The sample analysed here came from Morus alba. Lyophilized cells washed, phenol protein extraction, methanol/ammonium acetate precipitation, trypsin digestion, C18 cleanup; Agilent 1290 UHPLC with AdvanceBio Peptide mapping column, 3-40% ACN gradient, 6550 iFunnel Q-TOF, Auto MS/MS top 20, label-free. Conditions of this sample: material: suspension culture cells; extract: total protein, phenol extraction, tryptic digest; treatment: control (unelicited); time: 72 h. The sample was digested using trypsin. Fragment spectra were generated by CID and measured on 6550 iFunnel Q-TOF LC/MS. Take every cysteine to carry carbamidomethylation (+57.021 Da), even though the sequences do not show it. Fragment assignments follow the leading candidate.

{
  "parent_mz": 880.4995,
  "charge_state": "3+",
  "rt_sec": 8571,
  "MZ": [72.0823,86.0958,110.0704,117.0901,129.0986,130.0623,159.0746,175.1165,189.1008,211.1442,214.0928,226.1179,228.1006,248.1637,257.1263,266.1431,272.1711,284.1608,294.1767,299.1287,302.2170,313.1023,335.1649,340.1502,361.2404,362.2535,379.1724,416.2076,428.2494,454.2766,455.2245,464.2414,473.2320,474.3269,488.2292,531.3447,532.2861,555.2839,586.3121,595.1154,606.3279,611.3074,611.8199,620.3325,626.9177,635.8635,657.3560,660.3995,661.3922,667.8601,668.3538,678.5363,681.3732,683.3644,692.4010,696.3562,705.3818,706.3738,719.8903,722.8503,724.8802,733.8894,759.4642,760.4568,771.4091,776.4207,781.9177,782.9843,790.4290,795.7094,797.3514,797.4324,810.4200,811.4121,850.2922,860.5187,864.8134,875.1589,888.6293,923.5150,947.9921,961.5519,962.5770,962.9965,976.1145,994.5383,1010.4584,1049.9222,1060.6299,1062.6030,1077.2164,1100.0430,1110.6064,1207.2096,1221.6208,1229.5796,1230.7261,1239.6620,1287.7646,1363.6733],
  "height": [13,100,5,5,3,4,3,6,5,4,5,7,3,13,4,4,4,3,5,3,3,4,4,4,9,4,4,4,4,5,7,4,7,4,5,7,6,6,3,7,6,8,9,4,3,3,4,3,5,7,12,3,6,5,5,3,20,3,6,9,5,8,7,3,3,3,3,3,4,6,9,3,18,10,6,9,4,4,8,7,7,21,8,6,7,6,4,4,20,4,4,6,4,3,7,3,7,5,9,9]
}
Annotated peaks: {"y2": 248.1637, "y3": 361.2404, "y4": 474.3269, "y5": 531.3447, "y6": 660.3995, "y7": 759.4642, "y8": 860.5187, "y9": 961.5519, "y10": 1060.6299, "y12": 1230.7261, "y13": 1287.7646, "b2": 211.1442, "b6": 681.3732, "b7": 810.4200, "b8": 923.5150, "b9": 994.5383, "b12": 1239.6620, "y13-NH3++": 635.8635, "y14-NH3++": 692.4010, "b12-H2O": 1221.6208, "AS internal": 159.0746, "immonium V": 72.0823, "immonium L/I": 86.0958}
Sequence: IPELDLELASGTLGGIVTTVEGLITK (confident)
Elemental formula: C118H203N27O40 | Calculated mass: 2638.4681 Da | Precursor mass error: +3.3 ppm | Cleavages seen: 17 of 25 | Protein: Zinc finger protein (L484_018464, W9SBI9) | Location: 403-428 | Precursor neutral mass: 2638.477 Da